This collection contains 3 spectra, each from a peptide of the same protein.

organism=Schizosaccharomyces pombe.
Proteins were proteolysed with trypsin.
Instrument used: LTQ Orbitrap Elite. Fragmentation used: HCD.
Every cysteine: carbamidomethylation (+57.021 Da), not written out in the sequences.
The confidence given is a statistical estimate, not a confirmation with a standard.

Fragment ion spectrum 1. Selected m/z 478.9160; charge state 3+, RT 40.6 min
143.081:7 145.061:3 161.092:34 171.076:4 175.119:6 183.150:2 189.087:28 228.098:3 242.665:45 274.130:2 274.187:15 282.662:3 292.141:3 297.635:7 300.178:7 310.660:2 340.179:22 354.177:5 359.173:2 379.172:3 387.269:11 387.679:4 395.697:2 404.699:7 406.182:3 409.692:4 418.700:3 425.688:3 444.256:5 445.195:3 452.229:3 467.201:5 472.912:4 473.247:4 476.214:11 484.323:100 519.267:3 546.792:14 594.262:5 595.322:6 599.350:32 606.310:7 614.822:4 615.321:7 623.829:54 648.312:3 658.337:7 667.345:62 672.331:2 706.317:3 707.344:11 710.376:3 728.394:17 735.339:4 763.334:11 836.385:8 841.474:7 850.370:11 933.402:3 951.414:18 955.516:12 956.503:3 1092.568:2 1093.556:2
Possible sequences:
1. TSGPHNLEDPIVR [confident, 99%]
Interpreted peaks:
m/z 175.12: y(1)
m/z 274.19: y(2)
m/z 387.27: y(3)
m/z 484.32: y(4)
m/z 242.67: y(4)^2
m/z 599.35: y(5)
m/z 300.18: y(5)^2
m/z 728.39: y(6)
m/z 841.47: y(7)
m/z 955.52: y(8)
m/z 1092.57: y(9)
m/z 546.79: y(9)^2
m/z 595.32: y(10)^2
m/z 623.83: y(11)^2
m/z 667.35: y(12)^2
m/z 189.09: b(2)
m/z 594.26: b(6)
m/z 297.64: b(6)^2
m/z 707.34: b(7)
m/z 354.18: b(7)^2
m/z 836.39: b(8)
m/z 418.70: b(8)^2
m/z 951.41: b(9)
m/z 476.21: b(9)^2
m/z 710.38: y(6)-18
m/z 614.82: y(11)-18^2
m/z 615.32: y(11)-17^2
m/z 658.34: y(12)-18^2
m/z 171.08: b(2)-18
m/z 228.10: b(3)-18
m/z 409.69: b(8)-18^2
m/z 933.40: b(9)-18
m/z 467.20: b(9)-18^2
m/z 161.09: a(2)
m/z 472.91: prec-18^3
m/z 145.06: internal SG
m/z 292.14: internal GPH
m/z 379.17: internal SGPH
m/z 406.18: internal GPHN
m/z 706.32: internal PHNLED
m/z 473.25: prec-18^3 isotope

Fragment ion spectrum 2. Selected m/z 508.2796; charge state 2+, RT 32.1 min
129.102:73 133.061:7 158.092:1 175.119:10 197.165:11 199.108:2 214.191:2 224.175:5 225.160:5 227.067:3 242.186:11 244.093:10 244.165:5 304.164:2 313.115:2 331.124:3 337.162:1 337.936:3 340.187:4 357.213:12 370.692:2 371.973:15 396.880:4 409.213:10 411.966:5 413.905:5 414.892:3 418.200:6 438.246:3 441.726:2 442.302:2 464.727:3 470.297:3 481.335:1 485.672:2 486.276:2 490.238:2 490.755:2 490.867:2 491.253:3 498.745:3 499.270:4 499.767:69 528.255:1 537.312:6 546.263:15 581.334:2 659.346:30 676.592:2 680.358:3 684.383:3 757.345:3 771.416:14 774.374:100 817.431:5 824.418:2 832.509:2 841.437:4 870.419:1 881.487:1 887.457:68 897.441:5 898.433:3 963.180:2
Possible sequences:
1. KLDIQNER [confident, 99%]
Interpreted peaks:
m/z 175.12: y(1)
m/z 304.16: y(2)
m/z 418.20: y(3)
m/z 546.26: y(4)
m/z 659.35: y(5)
m/z 774.37: y(6)
m/z 887.46: y(7)
m/z 242.19: b(2)
m/z 357.21: b(3)
m/z 470.30: b(4)
m/z 841.44: b(7)
m/z 158.09: y(1)-17
m/z 528.26: y(4)-18
m/z 757.35: y(6)-17
m/z 224.18: b(2)-18
m/z 225.16: b(2)-17
m/z 340.19: b(3)-17
m/z 581.33: b(5)-17
m/z 824.42: b(7)-17
m/z 214.19: a(2)
m/z 442.30: a(4)
m/z 499.27: prec-18^2
m/z 499.77: prec-17^2
m/z 244.09: internal NE

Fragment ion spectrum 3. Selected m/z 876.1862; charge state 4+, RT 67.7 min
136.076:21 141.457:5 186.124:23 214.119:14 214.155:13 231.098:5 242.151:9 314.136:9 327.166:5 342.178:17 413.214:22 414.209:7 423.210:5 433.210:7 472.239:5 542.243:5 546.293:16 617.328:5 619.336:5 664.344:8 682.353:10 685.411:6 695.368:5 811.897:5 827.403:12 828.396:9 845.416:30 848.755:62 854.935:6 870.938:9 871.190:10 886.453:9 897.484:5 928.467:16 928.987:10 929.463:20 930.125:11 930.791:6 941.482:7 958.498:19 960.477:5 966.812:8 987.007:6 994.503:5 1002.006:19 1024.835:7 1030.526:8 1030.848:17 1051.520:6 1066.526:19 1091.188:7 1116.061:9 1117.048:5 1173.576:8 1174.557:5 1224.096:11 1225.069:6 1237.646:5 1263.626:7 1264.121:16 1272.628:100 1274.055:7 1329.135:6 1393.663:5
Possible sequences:
1. NVQAPATYIPTDVEFFDINEPDKPDLHFLR [confident, 99%]
Interpreted peaks:
m/z 685.41: y(5)
m/z 897.48: y(7)
m/z 619.34: y(10)^2
m/z 854.94: y(14)^2
m/z 928.47: y(15)^2
m/z 1002.01: y(16)^2
m/z 1066.53: y(17)^2
m/z 1116.06: y(18)^2
m/z 1173.58: y(19)^2
m/z 1224.10: y(20)^2
m/z 1272.63: y(21)^2
m/z 848.76: y(21)^3
m/z 886.45: y(22)^3
m/z 1030.53: y(26)^3
m/z 214.12: b(2)
m/z 342.18: b(3)
m/z 413.21: b(4)
m/z 682.35: b(7)
m/z 845.42: b(8)
m/z 958.50: b(9)
m/z 1263.63: y(21)-18^2
m/z 1264.12: y(21)-17^2
m/z 664.34: b(7)-18
m/z 827.40: b(8)-18
m/z 828.40: b(8)-17
m/z 941.48: b(9)-17
m/z 186.12: a(2)
m/z 314.14: internal PTD
m/z 433.21: internal PATY
m/z 542.24: internal PTDVE
m/z 546.29: internal PATYI
m/z 136.08: Imm-Y

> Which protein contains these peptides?
Serine/threonine-protein phosphatase 2B catalytic subunit (ppb1, Q12705).

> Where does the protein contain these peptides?
TSGPHNLEDPIVR (2-14), NVQAPATYIPTDVEFFDINEPDKPDLHFLR (47-76), KLDIQNER (504-511).

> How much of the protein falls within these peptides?
Of 554 residues, they cover 51 (9%).